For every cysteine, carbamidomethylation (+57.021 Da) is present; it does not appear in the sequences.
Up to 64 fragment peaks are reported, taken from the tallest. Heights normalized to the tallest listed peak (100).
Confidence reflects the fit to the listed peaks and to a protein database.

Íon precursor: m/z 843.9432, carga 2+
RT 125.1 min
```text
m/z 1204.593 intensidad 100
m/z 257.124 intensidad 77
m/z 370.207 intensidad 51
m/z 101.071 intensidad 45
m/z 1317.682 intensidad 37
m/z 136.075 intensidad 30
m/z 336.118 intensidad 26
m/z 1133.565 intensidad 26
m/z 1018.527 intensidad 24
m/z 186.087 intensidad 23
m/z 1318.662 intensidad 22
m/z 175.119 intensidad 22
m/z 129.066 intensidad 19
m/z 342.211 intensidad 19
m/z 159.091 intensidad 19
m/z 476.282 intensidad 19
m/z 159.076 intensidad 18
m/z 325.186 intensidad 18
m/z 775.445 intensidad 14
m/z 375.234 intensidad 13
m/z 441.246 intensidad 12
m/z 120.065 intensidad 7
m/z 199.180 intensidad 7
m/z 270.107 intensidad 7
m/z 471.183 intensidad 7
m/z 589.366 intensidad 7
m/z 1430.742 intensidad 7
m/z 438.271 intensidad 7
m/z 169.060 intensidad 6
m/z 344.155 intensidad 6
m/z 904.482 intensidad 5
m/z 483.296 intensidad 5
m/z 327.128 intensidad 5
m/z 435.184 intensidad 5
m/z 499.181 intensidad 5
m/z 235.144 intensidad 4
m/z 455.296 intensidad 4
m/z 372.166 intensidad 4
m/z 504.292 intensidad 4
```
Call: AGQLIADNEWLTSIR
Confidence: high, 99%
PTMs: none
Elemental formula: C74H119N21O24
Mass error: -1.1 ppm
Bonds covered: 12 of 14
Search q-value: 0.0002
Neutral mass: 1685.872 Da
Peak annotations:
101.071	a2
129.066	b2
159.091	immonium W
175.119	y1
186.087	int(GQ)
257.124	b3
342.211	a4
370.207	b4
375.234	y3
455.296	a5
476.282	y4
483.296	b5
589.366	y5
775.445	y6
904.482	y7
1018.527	y8
1133.565	y9
1204.593	y10
1317.682	y11

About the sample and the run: Proteins were proteolysed with trypsin. For these measurements the instrument was Q Exactive HF and fragmentation was done by HCD.